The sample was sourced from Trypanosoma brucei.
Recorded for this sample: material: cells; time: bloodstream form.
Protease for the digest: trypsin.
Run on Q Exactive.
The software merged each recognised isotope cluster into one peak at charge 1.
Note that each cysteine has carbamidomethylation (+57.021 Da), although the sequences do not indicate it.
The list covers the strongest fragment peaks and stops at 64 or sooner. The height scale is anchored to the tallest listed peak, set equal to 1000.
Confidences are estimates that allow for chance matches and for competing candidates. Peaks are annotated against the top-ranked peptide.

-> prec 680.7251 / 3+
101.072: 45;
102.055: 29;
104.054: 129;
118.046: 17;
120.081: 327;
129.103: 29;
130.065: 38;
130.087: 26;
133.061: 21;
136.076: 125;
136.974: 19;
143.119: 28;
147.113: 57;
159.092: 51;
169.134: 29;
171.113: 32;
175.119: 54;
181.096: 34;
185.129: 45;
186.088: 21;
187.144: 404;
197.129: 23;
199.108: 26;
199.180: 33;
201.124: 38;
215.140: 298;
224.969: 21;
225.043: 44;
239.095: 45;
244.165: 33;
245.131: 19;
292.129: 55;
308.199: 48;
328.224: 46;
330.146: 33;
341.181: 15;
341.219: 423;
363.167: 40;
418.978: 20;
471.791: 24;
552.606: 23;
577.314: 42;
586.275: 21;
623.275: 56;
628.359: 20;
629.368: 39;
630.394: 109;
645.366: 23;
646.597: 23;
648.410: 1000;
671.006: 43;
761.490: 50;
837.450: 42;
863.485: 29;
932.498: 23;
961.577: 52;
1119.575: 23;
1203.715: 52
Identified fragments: immonium Q = 101.072; immonium M = 104.054; immonium F = 120.081; y1-H2O = 129.103; y1-NH3 = 130.087; immonium Y = 136.076; y1 = 147.113; y3²⁺ = 171.113; PT-H2O internal = 181.096; LA internal = 185.129; a2 = 187.144; b2-H2O = 197.129; PT internal = 199.108; b2 = 215.140; y2 = 244.165; FP internal = 245.131; YQ internal = 292.129; IPP internal = 308.199; b3 = 328.224; y3 = 341.219; AYQ internal = 363.167; y6 = 648.410; y7 = 761.490; b7 = 837.450; y11 = 1203.715
Call: TLLAYQFPTMIIPPLPPK
ID confidence: probable, 90%
Chemical formula: C100H158N20O23S; Precursor error: +0.3 ppm; Explained intensity: 76%; Protein's organism: Trypanosoma brucei; Neutral mass: 2039.153 Da